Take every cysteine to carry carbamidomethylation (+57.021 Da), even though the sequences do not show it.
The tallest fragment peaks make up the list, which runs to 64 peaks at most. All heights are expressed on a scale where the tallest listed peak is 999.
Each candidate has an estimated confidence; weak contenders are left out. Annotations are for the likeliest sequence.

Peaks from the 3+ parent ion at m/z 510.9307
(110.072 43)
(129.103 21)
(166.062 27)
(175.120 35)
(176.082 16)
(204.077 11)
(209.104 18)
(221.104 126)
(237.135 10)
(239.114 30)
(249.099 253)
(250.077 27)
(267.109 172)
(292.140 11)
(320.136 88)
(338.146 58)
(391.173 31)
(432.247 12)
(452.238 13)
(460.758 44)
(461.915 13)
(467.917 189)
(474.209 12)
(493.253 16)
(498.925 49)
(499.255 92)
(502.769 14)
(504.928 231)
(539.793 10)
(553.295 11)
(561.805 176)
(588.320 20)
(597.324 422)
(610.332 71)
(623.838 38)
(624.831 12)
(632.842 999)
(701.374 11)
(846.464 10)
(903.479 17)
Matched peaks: 175.12 y1+ | 610.33 y6+ | 432.25 y8++ | 460.76 y9++ | 561.81 y11++ | 597.32 y12++ | 632.84 y13++ | 701.37 y14++ | 467.92 y14+++ | 267.11 b2+ | 338.15 b3+ | 846.46 y8-NH3+ | 903.48 y9-NH3+ | 502.77 y10-NH3++ | 553.30 y11-NH3++ | 588.32 y12-H2O++ | 623.84 y13-H2O++ | 249.10 b2-H2O+ | 320.14 b3-H2O+ | 391.17 b4-H2O+ | 239.11 a2+ | 504.93 p-H2O+++ | 209.10 int HA | 110.07 Imm-H
Candidates: {"EHAATTGPRPGPPSR": 0.99}
Monoisotopic mass: 1529.7699 Da
Mass error: +0.2 ppm
Neutral mass: 1529.770 Da

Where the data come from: The sample: run type: standard. Fragmentation | HCD. Sample: chemically synthesised peptides.